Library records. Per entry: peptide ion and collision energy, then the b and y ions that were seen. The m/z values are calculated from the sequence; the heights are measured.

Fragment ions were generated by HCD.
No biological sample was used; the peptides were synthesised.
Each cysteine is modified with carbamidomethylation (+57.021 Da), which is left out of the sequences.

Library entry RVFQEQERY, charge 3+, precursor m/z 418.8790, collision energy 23
[182.081, 10] <y1>
[202.126, 2] <b3(2+)>
[256.177, 71] <b2>
[266.156, 15] <b4(2+)>
[298.145, 9] <y4(2+)>
[330.677, 10] <b5(2+)>
[338.182, 21] <y2>
[362.667, 3] <y5(2+)>
[403.245, 100] <b3>
[467.225, 87] <y3>
[531.304, 75] <b4>
[537.278, 7] <b8(2+)>
[595.283, 95] <y4>
[660.346, 28] <b5>
[724.326, 57] <y5>
[788.405, 2] <b6>
[852.385, 1] <y6>

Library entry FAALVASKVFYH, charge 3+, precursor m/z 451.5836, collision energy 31
[156.077, 100] <y1>
[219.113, 57] <b2>
[283.142, 1] <y4(2+)>
[290.150, 16] <b3>
[319.140, 30] <y2>
[347.190, 4] <y5(2+)>
[390.706, 10] <y6(2+)>
[403.234, 4] <b4>
[426.224, 28] <y7(2+)>
[466.208, 30] <y3>
[475.758, 54] <y8(2+)>
[532.300, 26] <y9(2+)>
[565.277, 25] <y4>
[567.819, 33] <y10(2+)>
[603.338, 23] <y11(2+)>
[693.372, 11] <y5>
[780.404, 36] <y6>
[851.441, 63] <y7>
[887.535, 3] <b9>
[950.509, 27] <y8>
[1063.594, 2] <y9>

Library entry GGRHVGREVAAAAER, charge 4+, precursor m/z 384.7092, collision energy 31
[175.119, 33] <y1>
[188.103, 3] <y3(2+)>
[204.609, 7] <b4(2+)>
[223.622, 5] <y4(2+)>
[240.805, 3] <b7(3+)>
[271.151, 12] <b3>
[283.819, 30] <b8(3+)>
[304.162, 31] <y2>
[316.842, 21] <b9(3+)>
[340.521, 22] <b10(3+)>
[360.704, 6] <b7(2+)>
[375.199, 89] <y3>
[408.210, 14] <b4>
[425.226, 35] <b8(2+)>
[446.236, 79] <y4>
[474.760, 50] <b9(2+)>
[510.278, 100] <b10(2+)>
[515.275, 20] <y10(2+)>
[517.273, 33] <y5>
[545.797, 71] <b11(2+)>
[564.810, 13] <y11(2+)>
[581.315, 13] <b12(2+)>
[588.310, 4] <y6>

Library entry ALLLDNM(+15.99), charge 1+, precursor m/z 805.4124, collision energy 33
[166.053, 41] <y1>
[185.128, 70] <b2>
[280.096, 65] <y2>
[298.213, 100] <b3>
[395.123, 28] <y3>
[411.297, 8] <b4>
[508.207, 26] <y4>
[526.324, 7] <b5>
[621.291, 12] <y5>

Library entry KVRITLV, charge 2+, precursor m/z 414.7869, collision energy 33
[118.086, 62] <y1>
[231.170, 22] <y2>
[249.182, 4] <b4(2+)>
[299.705, 29] <b5(2+)>
[356.247, 24] <b6(2+)>
[384.272, 18] <b3>
[497.356, 13] <b4>
[598.404, 47] <b5>
[601.403, 60] <y5>
[700.472, 100] <y6>
[711.488, 53] <b6>

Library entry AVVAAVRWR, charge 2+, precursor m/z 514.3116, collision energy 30
[171.113, 100] <b2>
[175.119, 100] <y1>
[270.181, 50] <b3>
[429.259, 100] <y7(2+)>

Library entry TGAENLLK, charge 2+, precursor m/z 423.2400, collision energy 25
[147.113, 18] <y1>
[159.076, 48] <b2>
[230.114, 8] <b3>
[260.197, 10] <y2>
[344.205, 4] <y6(2+)>
[359.156, 2] <b4>
[372.716, 3] <y7(2+)>
[373.281, 4] <y3>
[473.199, 1] <b5>
[487.324, 14] <y4>
[586.283, 5] <b6>
[616.366, 37] <y5>
[687.404, 80] <y6>
[699.367, 3] <b7>
[744.425, 100] <y7>

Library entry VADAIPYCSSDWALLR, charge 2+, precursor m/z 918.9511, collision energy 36
[171.113, 14] <b2>
[175.119, 12] <y1>
[286.140, 79] <b3>
[288.203, 2] <y2>
[357.177, 43] <b4>
[401.287, 4] <y3>
[470.261, 2] <b5>
[472.324, 4] <y4>
[658.404, 52] <y5>
[684.324, 1] <y11(2+)>
[773.430, 3] <y6>
[860.462, 5] <y7>
[947.495, 14] <y8>
[1107.525, 22] <y9>
[1270.589, 10] <y10>
[1367.641, 100] <y11>

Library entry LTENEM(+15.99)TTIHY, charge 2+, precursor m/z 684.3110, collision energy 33
[182.081, 3] <y1>
[215.139, 29] <b2>
[319.140, 100] <y2>
[344.182, 2] <b3>
[432.224, 15] <y3>
[458.225, 2] <b4>
[512.724, 3] <y8(2+)>
[533.272, 18] <y4>
[587.267, 4] <b5>
[627.769, 2] <y10(2+)>
[634.320, 24] <y5>
[781.355, 19] <y6>
[910.398, 13] <y7>
[1024.440, 23] <y8>
[1153.483, 13] <y9>
[1254.531, 6] <y10>

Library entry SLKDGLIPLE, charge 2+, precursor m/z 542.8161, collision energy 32
[148.060, 19] <y1>
[201.123, 4] <b2>
[261.145, 25] <y2>
[329.218, 3] <b3>
[358.197, 100] <y3>
[364.221, 1] <b7(2+)>
[412.747, 4] <b8(2+)>
[444.245, 9] <b4>
[471.281, 4] <y4>
[501.267, 3] <b5>
[614.351, 27] <b6>
[727.435, 66] <b7>
[824.488, 4] <b8>
[884.509, 4] <y8>
[937.572, 3] <b9>

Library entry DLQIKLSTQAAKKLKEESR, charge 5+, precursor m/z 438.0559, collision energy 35
[175.119, 47] <y1>
[229.118, 36] <b2>
[262.151, 74] <y2>
[297.175, 1] <y7(3+)>
[299.682, 1] <b5(2+)>
[324.669, 14] <y5(2+)>
[339.873, 3] <y8(3+)>
[357.177, 19] <b3>
[363.552, 11] <y9(3+)>
[381.211, 14] <y6(2+)>
[387.231, 22] <y10(3+)>
[391.194, 32] <y3>
[429.917, 12] <y11(3+)>
[445.259, 38] <y7(2+)>
[450.263, 2] <b8(2+)>
[463.600, 31] <y12(3+)>
[470.261, 5] <b4>
[492.611, 55] <y13(3+)>
[509.306, 41] <y8(2+)>
[520.236, 52] <y4>
[530.305, 35] <y14(3+)>
[544.825, 52] <y9(2+)>
[549.811, 2] <b10(2+)>
[573.004, 34] <y15(3+)>
[580.343, 100] <y10(2+)>
[610.698, 7] <y16(3+)>
[642.374, 3] <b17(3+)>
[644.373, 25] <y11(2+)>
[648.331, 30] <y5>
[694.896, 18] <y12(2+)>
[738.412, 35] <y13(2+)>
[761.415, 30] <y6>
[794.954, 17] <y14(2+)>
[859.002, 4] <y15(2+)>
[889.510, 17] <y7>
[898.536, 2] <b16(2+)>
[1017.605, 2] <y8>

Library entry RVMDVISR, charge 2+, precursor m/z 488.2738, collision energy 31
[175.119, 41] <y1>
[256.177, 2] <b2>
[262.151, 5] <y2>
[375.235, 4] <y3>
[387.217, 3] <b3>
[401.218, 2] <b7(2+)>
[474.303, 98] <y4>
[502.244, 100] <b4>
[589.330, 9] <y5>
[601.313, 37] <b5>
[714.397, 28] <b6>
[720.371, 22] <y6>
[801.429, 18] <b7>
[819.439, 31] <y7>

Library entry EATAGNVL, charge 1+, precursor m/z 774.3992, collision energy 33
[201.087, 45] <b2>
[231.170, 32] <y2>
[302.135, 100] <b3>
[373.172, 29] <b4>
[430.193, 34] <b5>
[473.272, 11] <y5>
[544.236, 90] <b6>
[574.320, 11] <y6>
[643.305, 90] <b7>

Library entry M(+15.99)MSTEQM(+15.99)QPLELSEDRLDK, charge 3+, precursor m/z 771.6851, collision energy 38
[147.113, 25] <y1>
[262.140, 13] <y2>
[279.083, 45] <b2>
[366.115, 5] <b3>
[531.325, 37] <y4>
[596.205, 11] <b5>
[646.352, 27] <y5>
[657.849, 14] <y11(2+)>
[724.264, 18] <b6>
[775.394, 12] <y6>
[862.427, 73] <y7>
[871.299, 9] <b7>
[975.511, 70] <y8>
[1104.553, 55] <y9>
[1217.637, 17] <y10>
[1314.690, 100] <y11>
[1442.749, 9] <y12>